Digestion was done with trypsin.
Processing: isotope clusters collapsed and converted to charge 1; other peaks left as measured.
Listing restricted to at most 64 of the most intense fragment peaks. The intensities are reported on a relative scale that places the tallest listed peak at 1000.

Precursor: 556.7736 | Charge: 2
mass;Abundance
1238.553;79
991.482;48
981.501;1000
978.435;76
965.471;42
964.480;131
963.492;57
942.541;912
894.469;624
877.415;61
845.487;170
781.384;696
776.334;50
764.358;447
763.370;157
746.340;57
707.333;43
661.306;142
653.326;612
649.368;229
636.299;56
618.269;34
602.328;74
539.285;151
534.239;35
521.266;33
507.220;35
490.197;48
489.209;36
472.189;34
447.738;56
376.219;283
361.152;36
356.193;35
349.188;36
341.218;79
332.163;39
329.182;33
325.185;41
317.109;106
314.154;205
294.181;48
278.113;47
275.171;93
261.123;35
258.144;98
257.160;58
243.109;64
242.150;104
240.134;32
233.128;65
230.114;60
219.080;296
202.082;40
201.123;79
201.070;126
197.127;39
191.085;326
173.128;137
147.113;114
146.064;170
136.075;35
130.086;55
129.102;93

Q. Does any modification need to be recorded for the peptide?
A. No modification to report.

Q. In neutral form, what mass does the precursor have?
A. 1111.533 Da, the result of (m/z minus 1.00728) times 2.

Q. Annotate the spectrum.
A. {"147.113": "y1 +K", "275.171": "y2 +Q", "376.219": "y3 +T", "539.285": "y4 +Y", "653.326": "y5 +N", "781.384": "y6 +Q", "894.469": "y7 +L", "447.738": "y7++", "981.501": "y8 +S", "219.080": "b2 +MS", "332.163": "b3 +L", "129.102": "y1-H2O", "130.086": "y1-NH3", "257.160": "y2-H2O", "258.144": "y2-NH3", "636.299": "y5-NH3", "763.370": "y6-H2O", "764.358": "y6-NH3", "963.492": "y8-H2O", "964.480": "y8-NH3", "201.070": "b2-H2O", "314.154": "b3-H2O", "191.085": "a2", "173.128": "int(SL-CO)", "201.123": "int(SL)", "230.114": "int(TQ)", "242.150": "int(LQ)", "243.109": "int(QN)", "278.113": "int(NY)", "329.182": "int(SLQ)", "356.193": "int(LQN)", "507.220": "int(QNYT)", "136.075": "imm(Y)"}

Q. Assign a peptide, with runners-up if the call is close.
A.
1. MSLQNYTQK | 0.99

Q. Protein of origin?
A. DNA repair protein complementing XP-C cells homolog (LOC113508369, A0A7E5X1V4, Trichoplusia ni), residues 185 to 193.

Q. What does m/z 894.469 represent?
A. Identity of m/z 894.469: y7 - the last 7 residues (LQNYTQK), charge 1+.